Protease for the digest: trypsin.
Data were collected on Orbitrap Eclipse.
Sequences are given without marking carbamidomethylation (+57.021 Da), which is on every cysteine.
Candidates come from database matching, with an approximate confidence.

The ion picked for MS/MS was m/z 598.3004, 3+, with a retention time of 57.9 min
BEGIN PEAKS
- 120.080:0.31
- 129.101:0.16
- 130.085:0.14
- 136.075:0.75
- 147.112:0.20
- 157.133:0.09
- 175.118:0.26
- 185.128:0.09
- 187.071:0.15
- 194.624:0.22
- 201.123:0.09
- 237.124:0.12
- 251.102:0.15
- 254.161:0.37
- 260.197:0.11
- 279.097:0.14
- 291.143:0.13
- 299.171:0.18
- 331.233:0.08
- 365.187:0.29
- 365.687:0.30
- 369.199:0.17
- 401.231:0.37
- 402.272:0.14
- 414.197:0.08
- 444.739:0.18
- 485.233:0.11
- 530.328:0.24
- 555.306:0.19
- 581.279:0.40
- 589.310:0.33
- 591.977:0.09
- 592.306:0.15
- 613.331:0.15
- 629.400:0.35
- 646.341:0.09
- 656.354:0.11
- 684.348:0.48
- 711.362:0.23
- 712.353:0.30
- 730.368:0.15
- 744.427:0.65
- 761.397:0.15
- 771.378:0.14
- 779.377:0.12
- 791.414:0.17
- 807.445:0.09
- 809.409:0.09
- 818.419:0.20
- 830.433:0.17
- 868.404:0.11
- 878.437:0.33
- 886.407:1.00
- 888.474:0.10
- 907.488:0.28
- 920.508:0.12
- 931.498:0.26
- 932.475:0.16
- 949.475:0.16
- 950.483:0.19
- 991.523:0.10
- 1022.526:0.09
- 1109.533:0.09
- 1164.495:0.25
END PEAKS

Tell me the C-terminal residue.
Lysine [K].

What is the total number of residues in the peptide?
Number of residues: 16.

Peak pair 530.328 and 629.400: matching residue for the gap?
The distance between the peaks is 99.072, which fits the residue mass of valine (V), 99.068.

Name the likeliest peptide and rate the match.
RPFPGESDYDVQAAIK, confident, 99%

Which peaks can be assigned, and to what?
* 147.112 = y1 +K
* 260.197 = y2 +I
* 331.233 = y3 +A
* 402.272 = y4 +A
* 530.328 = y5 +Q
* 629.400 = y6 +V
* 744.427 = y7 +D
* 907.488 = y8 +Y
* 1022.526 = y9 +D
* 1109.533 = y10 +S
* 254.161 = b2 +RP
* 401.231 = b3 +F
* 555.306 = b5 +PG
* 684.348 = b6 +E
* 771.378 = b7 +S
* 886.407 = b8 +D
* 1164.495 = b10 +YD
* 129.101 = y1-H2O
* 130.085 = y1-NH3
* 868.404 = b8-H2O
* 656.354 = a6
* 592.306 = precursor-H2O^3
* 157.133 = int. AI-CO
* 185.128 = int. AI
* 187.071 = int. GE
* 251.102 = int. DY-CO
* 279.097 = int. DY
* 299.171 = int. VQA
* 414.197 = int. DVQA
* 120.080 = F immonium
* 136.075 = Y immonium

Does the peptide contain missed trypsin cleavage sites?
Zero.